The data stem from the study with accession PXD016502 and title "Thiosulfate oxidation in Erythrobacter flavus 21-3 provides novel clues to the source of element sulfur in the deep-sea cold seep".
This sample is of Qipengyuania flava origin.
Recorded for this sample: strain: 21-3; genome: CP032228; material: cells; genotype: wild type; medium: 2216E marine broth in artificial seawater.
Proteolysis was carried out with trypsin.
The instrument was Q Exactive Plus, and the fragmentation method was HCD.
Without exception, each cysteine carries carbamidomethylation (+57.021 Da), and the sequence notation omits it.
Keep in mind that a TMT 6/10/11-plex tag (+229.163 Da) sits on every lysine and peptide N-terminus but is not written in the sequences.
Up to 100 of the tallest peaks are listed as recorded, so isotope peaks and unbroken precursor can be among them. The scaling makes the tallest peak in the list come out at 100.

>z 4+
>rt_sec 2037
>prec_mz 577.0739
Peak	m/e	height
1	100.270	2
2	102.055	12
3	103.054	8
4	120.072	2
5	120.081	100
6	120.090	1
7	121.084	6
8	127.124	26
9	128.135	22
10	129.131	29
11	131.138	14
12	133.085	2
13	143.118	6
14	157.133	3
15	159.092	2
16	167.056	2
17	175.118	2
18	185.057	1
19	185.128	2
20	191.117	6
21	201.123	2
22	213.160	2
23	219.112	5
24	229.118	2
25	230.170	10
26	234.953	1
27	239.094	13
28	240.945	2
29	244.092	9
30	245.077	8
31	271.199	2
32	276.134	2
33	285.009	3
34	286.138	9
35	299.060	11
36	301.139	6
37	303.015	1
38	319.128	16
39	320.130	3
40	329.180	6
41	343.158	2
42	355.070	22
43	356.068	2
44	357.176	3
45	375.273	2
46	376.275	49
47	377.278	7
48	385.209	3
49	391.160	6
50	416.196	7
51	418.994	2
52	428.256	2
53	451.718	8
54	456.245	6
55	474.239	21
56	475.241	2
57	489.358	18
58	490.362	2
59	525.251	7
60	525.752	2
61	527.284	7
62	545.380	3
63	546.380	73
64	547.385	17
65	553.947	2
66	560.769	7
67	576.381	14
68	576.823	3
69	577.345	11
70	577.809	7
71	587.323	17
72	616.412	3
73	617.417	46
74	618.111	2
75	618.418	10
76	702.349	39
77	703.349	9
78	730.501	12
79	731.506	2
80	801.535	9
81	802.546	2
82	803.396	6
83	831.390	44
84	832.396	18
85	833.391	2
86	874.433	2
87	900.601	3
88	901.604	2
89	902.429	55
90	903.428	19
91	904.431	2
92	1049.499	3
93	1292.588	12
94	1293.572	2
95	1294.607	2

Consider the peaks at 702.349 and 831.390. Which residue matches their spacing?
The distance between the peaks is 129.041, which fits the residue mass of glutamate (E), 129.043.

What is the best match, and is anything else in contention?
- EDIDEAFAGDIVAIAGLK, confident

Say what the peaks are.
102.055 → imm(E)
120.081 → imm(F)
121.084 → imm(F)+i
127.124 → reporter
128.135 → reporter
129.131 → reporter
131.138 → reporter
157.133 → AI-CO internal
185.128 → AI internal
191.117 → AF-CO internal
201.123 → DI-CO internal
213.160 → IV internal
219.112 → AF internal
229.118 → DI internal
230.170 → cleaved tag
244.092 → AGD internal
245.077 → DE internal
276.134 → FAG internal
286.138 → GDI internal
357.176 → AGDI internal
376.275 → y1
377.278 → y1+i
385.209 → GDIV internal
391.160 → FAGD internal
474.239 → b2
475.241 → b2+i
489.358 → y2
490.362 → y2+i
546.380 → y3
547.385 → y3+i
587.323 → b3
617.417 → y4
618.418 → y4+i
702.349 → b4
703.349 → b4+i
730.501 → y5
731.506 → y5+i
801.535 → y6
803.396 → a5
831.390 → b5
832.396 → b5+i
874.433 → a6
900.601 → y7
901.604 → y7+i
902.429 → b6
903.428 → b6+i
904.431 → b6+2i
1049.499 → b7
1292.588 → b10

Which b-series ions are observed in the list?
b2, b3, b4, b5, b6, b7 and b10.